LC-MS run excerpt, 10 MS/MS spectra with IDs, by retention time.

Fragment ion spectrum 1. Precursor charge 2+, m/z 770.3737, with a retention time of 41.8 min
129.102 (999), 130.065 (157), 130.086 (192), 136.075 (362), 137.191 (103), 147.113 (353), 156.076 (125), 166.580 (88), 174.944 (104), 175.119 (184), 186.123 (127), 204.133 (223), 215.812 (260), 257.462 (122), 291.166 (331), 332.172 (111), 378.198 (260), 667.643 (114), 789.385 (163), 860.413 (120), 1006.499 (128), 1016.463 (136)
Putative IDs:
  [Formyl]-FRAVASEASSQSSGK (prob. 0.85)
  another sequence or form (prob. 0.15)
Precursor error: +0.2 ppm
Share of listed intensity explained: 63%
Marked peaks:
m/z 129.10: y1-18
m/z 130.09: y1-17
m/z 147.11: y1
m/z 186.12: y2-18
m/z 204.13: y2
m/z 291.17: y3
m/z 332.17: b2
m/z 378.20: y4
m/z 789.39: b7
m/z 860.41: b8
m/z 1016.46: b10-18

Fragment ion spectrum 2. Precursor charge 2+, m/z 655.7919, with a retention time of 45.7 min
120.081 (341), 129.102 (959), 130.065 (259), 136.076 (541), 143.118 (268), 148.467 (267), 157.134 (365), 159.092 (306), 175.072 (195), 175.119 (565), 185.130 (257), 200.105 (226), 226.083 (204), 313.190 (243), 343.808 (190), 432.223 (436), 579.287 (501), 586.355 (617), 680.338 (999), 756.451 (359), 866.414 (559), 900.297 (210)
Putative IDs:
  SDNQWTFGAER (prob. 0.99)
Precursor error: +0.4 ppm
Share of listed intensity explained: 44%
Marked peaks:
m/z 120.08: immonium F
m/z 159.09: immonium W
m/z 175.07: a2
m/z 175.12: y1
m/z 432.22: y4
m/z 579.29: y5
m/z 680.34: y6
m/z 866.41: y7

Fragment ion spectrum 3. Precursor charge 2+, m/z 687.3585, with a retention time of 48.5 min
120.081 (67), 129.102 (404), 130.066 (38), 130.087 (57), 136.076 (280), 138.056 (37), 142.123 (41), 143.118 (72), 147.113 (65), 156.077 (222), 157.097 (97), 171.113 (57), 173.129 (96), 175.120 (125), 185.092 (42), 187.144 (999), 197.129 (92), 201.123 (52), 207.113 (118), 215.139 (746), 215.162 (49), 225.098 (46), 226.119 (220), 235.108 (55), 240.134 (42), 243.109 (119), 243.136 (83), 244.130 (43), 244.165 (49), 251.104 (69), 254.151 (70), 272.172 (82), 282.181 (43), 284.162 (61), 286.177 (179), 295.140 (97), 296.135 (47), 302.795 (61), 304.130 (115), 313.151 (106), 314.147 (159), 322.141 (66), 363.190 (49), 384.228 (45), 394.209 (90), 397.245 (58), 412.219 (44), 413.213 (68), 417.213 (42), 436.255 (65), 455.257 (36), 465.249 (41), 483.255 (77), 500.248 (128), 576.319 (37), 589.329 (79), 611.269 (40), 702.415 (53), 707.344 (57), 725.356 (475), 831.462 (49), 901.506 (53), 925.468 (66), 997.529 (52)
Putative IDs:
  TLAYSLPQSVASH (prob. 0.99)
Precursor error: +2.7 ppm
Share of listed intensity explained: 68%
Marked peaks:
m/z 136.08: immonium Y
m/z 143.12: internal VA-28
m/z 156.08: y1
m/z 171.11: internal VA
m/z 173.13: internal SL-28
m/z 187.14: a2
m/z 197.13: b2-18
m/z 201.12: internal SL
m/z 207.11: internal AY-28
m/z 215.14: b2
m/z 225.10: y2-18
m/z 226.12: internal PQ
m/z 235.11: internal AY
m/z 243.11: y2
m/z 251.10: internal YS
m/z 286.18: b3
m/z 295.14: internal PQS-18
m/z 296.14: y3-18
m/z 304.13: internal AYS-18
m/z 313.15: internal PQS
m/z 314.15: y3
m/z 322.14: internal AYS
m/z 412.22: internal PQSV
m/z 413.21: y4
m/z 483.26: internal PQSVA
m/z 500.25: y5
m/z 707.34: y7-18
m/z 725.36: y7
m/z 925.47: y9

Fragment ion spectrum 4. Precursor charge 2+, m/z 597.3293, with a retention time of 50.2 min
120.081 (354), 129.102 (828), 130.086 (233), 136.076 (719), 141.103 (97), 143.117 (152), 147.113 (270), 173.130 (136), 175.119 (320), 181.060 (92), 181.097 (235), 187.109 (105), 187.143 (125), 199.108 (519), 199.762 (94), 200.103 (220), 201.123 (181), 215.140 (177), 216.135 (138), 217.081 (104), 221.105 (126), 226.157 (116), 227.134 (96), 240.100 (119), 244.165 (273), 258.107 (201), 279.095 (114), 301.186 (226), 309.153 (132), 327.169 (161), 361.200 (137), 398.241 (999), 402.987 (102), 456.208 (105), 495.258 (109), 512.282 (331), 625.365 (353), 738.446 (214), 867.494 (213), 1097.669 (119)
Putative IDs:
  [Formyl]-VAQEIINPGPK (prob. 0.90)
Precursor error: -1.0 ppm
Share of listed intensity explained: 63%
Marked peaks:
m/z 129.10: y1-18
m/z 130.09: y1-17
m/z 147.11: y1
m/z 181.10: b2-18
m/z 199.11: b2
m/z 200.10: internal AQ
m/z 226.16: y2-18
m/z 240.10: internal QE-18
m/z 244.17: y2
m/z 258.11: internal QE
m/z 301.19: y3
m/z 309.15: b3-18
m/z 327.17: b3
m/z 398.24: y4
m/z 456.21: b4
m/z 495.26: y5-17
m/z 512.28: y5
m/z 625.37: y6
m/z 738.45: y7
m/z 867.49: y8

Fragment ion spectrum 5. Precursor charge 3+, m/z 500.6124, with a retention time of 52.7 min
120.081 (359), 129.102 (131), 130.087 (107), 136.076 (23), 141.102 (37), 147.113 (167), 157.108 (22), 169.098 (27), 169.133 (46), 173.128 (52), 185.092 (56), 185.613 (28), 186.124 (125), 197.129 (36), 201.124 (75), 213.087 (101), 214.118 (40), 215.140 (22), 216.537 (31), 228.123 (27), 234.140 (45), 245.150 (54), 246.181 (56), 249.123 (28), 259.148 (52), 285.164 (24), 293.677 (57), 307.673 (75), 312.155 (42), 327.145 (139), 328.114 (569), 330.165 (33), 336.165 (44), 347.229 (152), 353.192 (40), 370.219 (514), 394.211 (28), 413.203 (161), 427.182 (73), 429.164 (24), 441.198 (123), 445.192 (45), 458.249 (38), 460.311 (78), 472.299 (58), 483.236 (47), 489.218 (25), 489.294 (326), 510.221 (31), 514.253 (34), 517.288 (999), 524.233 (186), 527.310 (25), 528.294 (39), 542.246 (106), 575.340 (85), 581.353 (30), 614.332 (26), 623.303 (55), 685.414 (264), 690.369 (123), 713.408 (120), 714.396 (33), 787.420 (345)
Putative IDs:
  NVRFPVPDDITVK (prob. 0.99)
Precursor error: +0.7 ppm
Share of listed intensity explained: 83%
Marked peaks:
m/z 120.08: immonium F
m/z 129.10: y1-18
m/z 130.09: y1-17
m/z 147.11: y1
m/z 169.13: internal PV-28
m/z 173.13: internal TV-28
m/z 185.09: internal PD-28
m/z 185.61: b3^2
m/z 186.12: a2
m/z 197.13: internal PV
m/z 201.12: internal TV
m/z 213.09: internal PD
m/z 214.12: b2
m/z 215.14: internal IT
m/z 246.18: y2
m/z 259.15: b4^2
m/z 307.67: b5^2
m/z 312.16: internal VPD
m/z 328.11: internal PDD
m/z 330.17: internal DIT
m/z 347.23: y3
m/z 353.19: b3-17
m/z 370.22: b3
m/z 394.21: y7^2
m/z 427.18: internal VPDD
m/z 441.20: internal PDDI
m/z 445.19: internal DDIT
m/z 460.31: y4
m/z 489.29: a4
m/z 517.29: b4
m/z 524.23: internal PVPDD
m/z 542.25: internal PDDIT
m/z 575.34: y5
m/z 685.41: a6
m/z 690.37: y6
m/z 713.41: b6
m/z 787.42: y7

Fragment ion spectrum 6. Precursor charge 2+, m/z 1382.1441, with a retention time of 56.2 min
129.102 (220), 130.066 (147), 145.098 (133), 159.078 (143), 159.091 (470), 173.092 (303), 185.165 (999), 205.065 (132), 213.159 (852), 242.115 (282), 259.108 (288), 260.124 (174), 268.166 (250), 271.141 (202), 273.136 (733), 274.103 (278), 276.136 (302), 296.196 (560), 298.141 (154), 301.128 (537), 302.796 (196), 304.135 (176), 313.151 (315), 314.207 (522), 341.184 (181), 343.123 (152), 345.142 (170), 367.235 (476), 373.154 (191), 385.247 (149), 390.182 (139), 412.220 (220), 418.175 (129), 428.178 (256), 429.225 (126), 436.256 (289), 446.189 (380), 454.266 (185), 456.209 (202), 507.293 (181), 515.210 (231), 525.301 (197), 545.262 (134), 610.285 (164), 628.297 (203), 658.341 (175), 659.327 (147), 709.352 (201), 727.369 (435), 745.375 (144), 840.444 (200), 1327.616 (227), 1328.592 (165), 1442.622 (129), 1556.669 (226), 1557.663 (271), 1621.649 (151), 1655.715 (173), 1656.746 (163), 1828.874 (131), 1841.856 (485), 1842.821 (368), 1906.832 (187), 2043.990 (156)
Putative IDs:
  VITASADSIWVNDRDANNQM[Oxidation]GVNWA (prob. 0.90)
Precursor error: +0.7 ppm
Share of listed intensity explained: 47%
Marked peaks:
m/z 159.09: immonium W
m/z 185.17: a2
m/z 213.16: b2
m/z 242.12: internal TAS-18
m/z 260.12: internal TAS
m/z 271.14: internal GVN
m/z 274.10: internal SAD
m/z 276.14: y2
m/z 296.20: b3-18
m/z 304.14: internal M[Oxidation]GV
m/z 314.21: b3
m/z 345.14: internal ASAD
m/z 367.24: b4-18
m/z 373.15: y3-17
m/z 385.25: b4
m/z 390.18: y3
m/z 418.18: internal M[Oxidation]GVN
m/z 454.27: b5-18
m/z 525.30: b6-18
m/z 658.34: b7
m/z 727.37: b8-18
m/z 745.38: b8
m/z 840.44: b9-18
m/z 1327.62: y12-64
m/z 1328.59: b24-18^2
m/z 1828.87: b17

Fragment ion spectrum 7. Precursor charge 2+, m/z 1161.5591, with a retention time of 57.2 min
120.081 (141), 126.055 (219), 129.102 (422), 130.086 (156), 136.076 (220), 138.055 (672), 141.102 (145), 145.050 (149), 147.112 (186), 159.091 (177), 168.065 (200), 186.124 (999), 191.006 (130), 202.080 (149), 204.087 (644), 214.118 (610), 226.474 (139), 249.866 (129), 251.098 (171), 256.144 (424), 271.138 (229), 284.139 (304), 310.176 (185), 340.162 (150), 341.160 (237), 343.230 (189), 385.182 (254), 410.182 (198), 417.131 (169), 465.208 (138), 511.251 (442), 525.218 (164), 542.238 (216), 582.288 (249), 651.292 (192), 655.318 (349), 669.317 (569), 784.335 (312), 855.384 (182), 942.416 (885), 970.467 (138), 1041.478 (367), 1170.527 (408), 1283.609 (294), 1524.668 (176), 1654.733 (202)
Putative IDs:
  NVGNPWGSNIIEVSADSASNYK (prob. 0.99)
Precursor error: +4.8 ppm
Share of listed intensity explained: 69%
Marked peaks:
m/z 129.10: y1-18
m/z 130.09: y1-17
m/z 136.08: immonium Y
m/z 147.11: y1
m/z 159.09: immonium W
m/z 186.12: a2
m/z 202.08: internal SN
m/z 214.12: b2
m/z 256.14: internal PW-28
m/z 271.14: b3
m/z 284.14: internal PW
m/z 310.18: y2
m/z 341.16: internal PWG
m/z 385.18: b4
m/z 465.21: b5-17
m/z 511.25: y4
m/z 542.24: internal PWGSN
m/z 582.29: y5
m/z 651.29: b6-17
m/z 655.32: internal PWGSNI
m/z 669.32: y6
m/z 784.34: y7
m/z 855.38: y8
m/z 942.42: y9
m/z 1041.48: y10
m/z 1170.53: y11
m/z 1283.61: y12

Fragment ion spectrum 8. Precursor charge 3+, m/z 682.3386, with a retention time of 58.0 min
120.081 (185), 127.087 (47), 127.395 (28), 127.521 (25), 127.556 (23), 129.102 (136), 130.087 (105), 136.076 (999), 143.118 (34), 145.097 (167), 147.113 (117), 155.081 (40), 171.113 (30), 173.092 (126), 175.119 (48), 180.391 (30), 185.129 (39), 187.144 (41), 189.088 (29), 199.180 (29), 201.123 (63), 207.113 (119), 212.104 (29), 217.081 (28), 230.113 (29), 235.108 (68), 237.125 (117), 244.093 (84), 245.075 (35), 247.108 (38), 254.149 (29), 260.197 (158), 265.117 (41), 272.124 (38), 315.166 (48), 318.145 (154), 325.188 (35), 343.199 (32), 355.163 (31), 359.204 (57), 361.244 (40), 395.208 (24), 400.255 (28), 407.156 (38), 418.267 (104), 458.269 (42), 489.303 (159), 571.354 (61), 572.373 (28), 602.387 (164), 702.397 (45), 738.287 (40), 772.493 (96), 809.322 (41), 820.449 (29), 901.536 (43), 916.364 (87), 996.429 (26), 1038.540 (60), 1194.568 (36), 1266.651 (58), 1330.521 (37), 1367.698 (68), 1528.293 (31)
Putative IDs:
  ATYAGDVTDIDEGILAGTLK plus a sodium ion in place of a proton (+21.982 Da), site not determined (prob. 0.90)
Marked peaks:
m/z 129.10: y1-18
m/z 130.09: y1-17
m/z 136.08: immonium Y
m/z 143.12: internal GI-28
m/z 145.10: a2
m/z 147.11: y1
m/z 155.08: b2-18
m/z 171.11: internal GI
m/z 173.09: b2
m/z 185.13: internal LA
m/z 189.09: internal TD-28
m/z 201.12: y4-17^2
m/z 207.11: internal YA-28
m/z 212.10: internal AGT-18
m/z 217.08: internal TD
m/z 230.11: internal AGT
m/z 235.11: internal YA
m/z 237.13: internal TY-28
m/z 244.09: internal AGD
m/z 247.11: internal TY-18
m/z 260.20: y2
m/z 265.12: internal TY
m/z 272.12: internal GDV
m/z 318.15: b3-18
m/z 343.20: internal LAGT
m/z 361.24: y3
m/z 400.26: y4-18
m/z 407.16: internal YAGD
m/z 418.27: y4
m/z 489.30: y5
m/z 602.39: y6
m/z 772.49: y8
m/z 901.54: y9
m/z 1038.54: y10
m/z 1266.65: y12
m/z 1367.70: y13

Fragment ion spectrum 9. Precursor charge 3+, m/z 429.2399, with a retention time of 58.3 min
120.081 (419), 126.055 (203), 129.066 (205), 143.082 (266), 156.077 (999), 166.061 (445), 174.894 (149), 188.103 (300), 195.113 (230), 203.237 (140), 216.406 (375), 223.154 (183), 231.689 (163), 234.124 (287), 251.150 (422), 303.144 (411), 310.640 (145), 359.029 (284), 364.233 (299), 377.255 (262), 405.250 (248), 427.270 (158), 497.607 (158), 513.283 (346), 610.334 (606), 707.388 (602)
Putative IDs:
  NTIIHPPPIFH (prob. 0.99)
Precursor error: -0.0 ppm
Share of listed intensity explained: 61%
Marked peaks:
m/z 120.08: immonium F
m/z 156.08: y1
m/z 188.10: a2
m/z 195.11: internal PP
m/z 223.15: internal IH-28
m/z 251.15: internal IH
m/z 303.14: y2
m/z 364.23: internal IIH
m/z 405.25: internal PPPI
m/z 513.28: y4
m/z 610.33: y5
m/z 707.39: y6

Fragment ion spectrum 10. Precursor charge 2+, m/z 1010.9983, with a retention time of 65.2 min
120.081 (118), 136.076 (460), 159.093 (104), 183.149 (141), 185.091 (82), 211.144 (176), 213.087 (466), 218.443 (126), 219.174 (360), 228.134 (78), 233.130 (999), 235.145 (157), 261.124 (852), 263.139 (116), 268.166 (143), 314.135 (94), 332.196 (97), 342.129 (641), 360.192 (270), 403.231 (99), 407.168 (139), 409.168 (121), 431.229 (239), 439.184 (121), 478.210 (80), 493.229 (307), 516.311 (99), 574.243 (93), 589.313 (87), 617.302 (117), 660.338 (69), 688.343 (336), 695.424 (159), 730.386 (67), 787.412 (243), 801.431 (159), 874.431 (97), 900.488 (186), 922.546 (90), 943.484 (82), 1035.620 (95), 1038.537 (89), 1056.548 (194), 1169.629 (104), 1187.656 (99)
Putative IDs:
  IPIGYWAVSSLPDEPYVD (prob. 0.90)
Precursor error: -0.5 ppm
Share of listed intensity explained: 44%
Marked peaks:
m/z 136.08: immonium Y
m/z 159.09: immonium W
m/z 183.15: a2
m/z 211.14: b2
m/z 268.17: internal PIG
m/z 342.13: internal PDE
m/z 360.19: internal PYV
m/z 407.17: internal GYW
m/z 431.23: internal PIGY
m/z 439.18: internal PDEP
m/z 478.21: internal GYWA
m/z 493.23: y4
m/z 688.34: internal PIGYWA
m/z 730.39: b6
m/z 801.43: b7
m/z 900.49: b8
m/z 1056.55: b10-18
m/z 1169.63: b11-18
m/z 1187.66: b11

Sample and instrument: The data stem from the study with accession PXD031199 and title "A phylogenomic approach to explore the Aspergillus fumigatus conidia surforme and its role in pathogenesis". Trypsin shaving of 1e9 conidia for 5 min at 37 C, filtered, acidified, dried; nanoLC (C18, 90 min gradient) on Q Exactive HF, Top15 DDA, positive mode. Experimental condition: material: conidial surface peptides (trypsin shaving); medium: potato dextrose agar. Enzyme: trypsin. The data come from Q Exactive HF.